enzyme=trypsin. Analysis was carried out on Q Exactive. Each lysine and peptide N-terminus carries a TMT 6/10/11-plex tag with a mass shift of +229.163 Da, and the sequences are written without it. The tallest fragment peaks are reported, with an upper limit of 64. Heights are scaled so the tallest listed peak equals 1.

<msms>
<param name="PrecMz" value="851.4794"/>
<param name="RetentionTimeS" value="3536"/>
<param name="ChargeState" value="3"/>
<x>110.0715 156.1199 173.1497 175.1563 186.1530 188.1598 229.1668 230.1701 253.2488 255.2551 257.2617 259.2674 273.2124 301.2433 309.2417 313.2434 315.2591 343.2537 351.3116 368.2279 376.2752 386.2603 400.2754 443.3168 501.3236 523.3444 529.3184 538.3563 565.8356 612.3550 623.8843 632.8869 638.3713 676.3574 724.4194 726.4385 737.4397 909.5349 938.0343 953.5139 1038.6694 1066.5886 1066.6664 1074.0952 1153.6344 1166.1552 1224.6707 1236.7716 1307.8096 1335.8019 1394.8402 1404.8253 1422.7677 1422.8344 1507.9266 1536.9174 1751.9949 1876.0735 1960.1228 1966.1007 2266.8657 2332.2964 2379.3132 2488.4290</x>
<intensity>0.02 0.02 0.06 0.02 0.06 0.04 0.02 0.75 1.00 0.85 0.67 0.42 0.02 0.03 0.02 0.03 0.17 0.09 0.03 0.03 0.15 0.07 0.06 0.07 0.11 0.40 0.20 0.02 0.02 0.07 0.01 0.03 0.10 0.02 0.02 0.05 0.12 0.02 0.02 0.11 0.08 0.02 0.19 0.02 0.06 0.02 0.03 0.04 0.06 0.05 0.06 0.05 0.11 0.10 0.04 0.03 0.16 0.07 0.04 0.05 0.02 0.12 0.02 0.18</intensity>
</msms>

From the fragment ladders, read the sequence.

The precursor at m/z 851.4794, charge 3+, has a neutral mass of 2551.416 Da.

y series, C-terminal end first, starting from the mass of water plus a proton (19.018):
y1 376.2752: +357.2574 = K(+229.16)
y2 523.3444: +147.0692 = F
y3 638.3713: +115.0269 = D
y4 737.4397: +99.0684 = V
y6 953.5139: +216.0742 = a gap that fits C + L/I, or D + T, or E + S (order open)
y7 1066.5886: +113.0747 = L/I
y8 1153.6344: +87.0458 = S
y9 1224.6707: +71.0363 = A
y11 1422.7677: +198.0970 = a gap that fits P + T (order open)
Going from the last y ion to the whole peptide (MH+): 1129.66 = a gap of unknown composition

Take a proton (1.007) as the start and read the b series from the N-terminus:
b1 343.2537: +342.2464 = L/I with the terminal +229.16
b2 400.2754: +57.0217 = G
b3 529.3184: +129.0430 = E
b4 676.3574: +147.0390 = M(+15.99)

The complement of y 1422.7677 lies 454.31 from b 676.3574: a gap that fits K(+229.16) + P (order open)

From these steps alone: LGEM[Oxidation]<454.31><198.0970>ASL<216.0742>VDFK. Leu and Ile weigh the same, so both are written L.

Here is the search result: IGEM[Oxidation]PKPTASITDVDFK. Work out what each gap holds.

454.31 Da is PK[TMT6plex], whose residues add up to 454.311.
198.0970 Da is PT, whose residues add up to 198.100.
216.0742 Da is TD, whose residues add up to 216.075.
Peptide mass: 2551.418 Da (calculated).

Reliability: very strong, 99%
Interpreted peaks:
ion	m/z
cleaved tag	230.1701
y2	523.3444
b3	529.3184
b6-CH4SO	1066.6664
a1	315.2591
b13-CH4SO	1751.9949
y1	376.2752
y4	737.4397
y11	1422.7677
a3	501.3236
y6	953.5139
y3	638.3713
b10-CH4SO	1422.8344
b1	343.2537
b4-CH4SO	612.3550
y8	1153.6344
b2	400.2754
b9-CH4SO	1335.8019
b15-CH4SO	1966.1007
y14-CH4SO	1960.1228
y9	1224.6707
y7	1066.5886
b4	676.3574
b6++	565.8356